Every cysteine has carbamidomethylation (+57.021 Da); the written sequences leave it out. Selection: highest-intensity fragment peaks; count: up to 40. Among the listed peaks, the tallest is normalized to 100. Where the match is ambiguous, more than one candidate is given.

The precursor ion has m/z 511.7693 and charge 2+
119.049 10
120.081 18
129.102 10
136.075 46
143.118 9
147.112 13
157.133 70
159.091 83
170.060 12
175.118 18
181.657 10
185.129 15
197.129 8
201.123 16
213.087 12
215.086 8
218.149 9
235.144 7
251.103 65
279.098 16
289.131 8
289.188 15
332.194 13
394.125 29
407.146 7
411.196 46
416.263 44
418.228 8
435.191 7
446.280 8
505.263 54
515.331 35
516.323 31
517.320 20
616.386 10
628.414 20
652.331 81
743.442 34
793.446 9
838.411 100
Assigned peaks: 838.41 = y7 | 159.09 = imm. W | 652.33 = y6 | 157.13 = a2 | 505.26 = y5 | 411.20 = y7-17^2 | 120.08 = imm. F | 201.12 = y2-17 | 289.19 = y3 | 185.13 = b2 | 147.11 = y1 | 129.10 = y1-18 | 218.15 = y2 | 418.23 = y4 | 435.19 = internal-FSEA
Candidate sequences: {"ALWFSEAAK": 0.99}
Modified residues: none
Molecular formula: C49H71N11O13
Intensity explained: 53%
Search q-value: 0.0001
From protein: Possible arylsulfatase AtsA (Aryl-sulfate sulphohydrolase) (Arylsulphatase) (atsA, P95059)
Residues: 565-573
Protein's organism: Mycobacterium tuberculosis
Measured neutral mass: 1021.524 Da

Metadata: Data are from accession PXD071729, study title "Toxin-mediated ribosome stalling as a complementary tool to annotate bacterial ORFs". In terms of species, the sample is from Mycobacterium tuberculosis H37Rv. The protease here was trypsin. What were the spectra measured on? Orbitrap Eclipse.